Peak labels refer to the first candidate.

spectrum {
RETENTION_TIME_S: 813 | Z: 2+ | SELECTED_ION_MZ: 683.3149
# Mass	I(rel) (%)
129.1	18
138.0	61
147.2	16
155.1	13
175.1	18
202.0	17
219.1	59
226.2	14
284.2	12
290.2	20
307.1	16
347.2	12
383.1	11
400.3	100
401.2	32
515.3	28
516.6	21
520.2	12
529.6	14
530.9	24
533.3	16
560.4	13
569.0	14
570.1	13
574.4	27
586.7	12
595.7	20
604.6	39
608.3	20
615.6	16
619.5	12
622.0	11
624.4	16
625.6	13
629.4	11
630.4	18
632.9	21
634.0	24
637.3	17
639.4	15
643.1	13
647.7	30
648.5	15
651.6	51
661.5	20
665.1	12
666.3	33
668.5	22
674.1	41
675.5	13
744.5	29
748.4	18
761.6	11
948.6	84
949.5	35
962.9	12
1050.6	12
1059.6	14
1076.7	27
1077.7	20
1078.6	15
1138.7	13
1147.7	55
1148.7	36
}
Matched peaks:
y1 +R 175.1
y4 +DPK 515.3
y5 +D 630.4
y6 +N 744.5
y8 +GF 948.6
y9 +Q 1076.7
y10 +A 1147.7
y10++ 574.4
y11++ +M[Oxidation] 647.7
b2 +AM[Oxidation] 219.1
b3 +A 290.2
y9-NH3 1059.6
y3 or b4-H2O 400.3
parent-H2O++ 674.1
y8 isotope 949.5
y9 isotope 1077.7
y10 isotope 1148.7
Proposed peptide: AM[Oxidation]AQGFNDDPKR (firm)
Mods: oxidation on M2
Molecular formula: C56H88N18O20S
Monoisotopic mass: 1364.6143 Da
Precursor error: +0.7 ppm
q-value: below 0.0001

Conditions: The sample is from Toxoplasma gondii. The proteins had been digested by trypsin. Measurements were performed with Orbitrap Eclipse as the instrument. Expect fragment mass errors of up to 0.5 m/z.